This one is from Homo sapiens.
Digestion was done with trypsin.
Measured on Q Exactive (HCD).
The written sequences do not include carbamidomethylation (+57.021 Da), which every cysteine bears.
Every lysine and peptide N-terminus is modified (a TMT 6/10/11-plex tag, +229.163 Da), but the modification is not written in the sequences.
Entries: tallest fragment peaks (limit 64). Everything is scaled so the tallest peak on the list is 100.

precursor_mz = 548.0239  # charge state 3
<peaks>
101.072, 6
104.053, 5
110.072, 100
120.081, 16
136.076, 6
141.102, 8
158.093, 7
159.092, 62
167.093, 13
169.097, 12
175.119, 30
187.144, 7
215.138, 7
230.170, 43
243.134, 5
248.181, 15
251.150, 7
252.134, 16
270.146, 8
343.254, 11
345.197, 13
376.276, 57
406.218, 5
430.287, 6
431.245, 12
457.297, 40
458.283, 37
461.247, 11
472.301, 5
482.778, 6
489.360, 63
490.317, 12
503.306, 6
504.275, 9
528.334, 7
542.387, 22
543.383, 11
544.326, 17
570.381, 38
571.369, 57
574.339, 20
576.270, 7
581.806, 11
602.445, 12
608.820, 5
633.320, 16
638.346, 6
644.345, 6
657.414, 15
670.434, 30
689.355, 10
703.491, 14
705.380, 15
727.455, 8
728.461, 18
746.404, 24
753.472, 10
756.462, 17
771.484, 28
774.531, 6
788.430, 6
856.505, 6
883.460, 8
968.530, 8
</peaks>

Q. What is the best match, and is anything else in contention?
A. {"DLIVTPATILK": 0.99}

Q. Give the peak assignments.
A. 489.360 = y2, 571.369 = b3, 376.276 = y1, 230.170 = tag ion, 458.283 = b2, 670.434 = b4, 771.484 = b5, 252.134 = internal TPA-H2O, 703.491 = y4, 345.197 = b1, 602.445 = y3, 753.472 = b5-H2O, 270.146 = internal TPA, 430.287 = a2, 774.531 = y5
Likely also present: NSILAQVLDQSAR [z=3] - 175.119 = y1, 431.245 = b2, 461.247 = y4, 544.326 = b3, 657.414 = b4, 689.355 = y6, 788.430 = y7, 856.505 = b6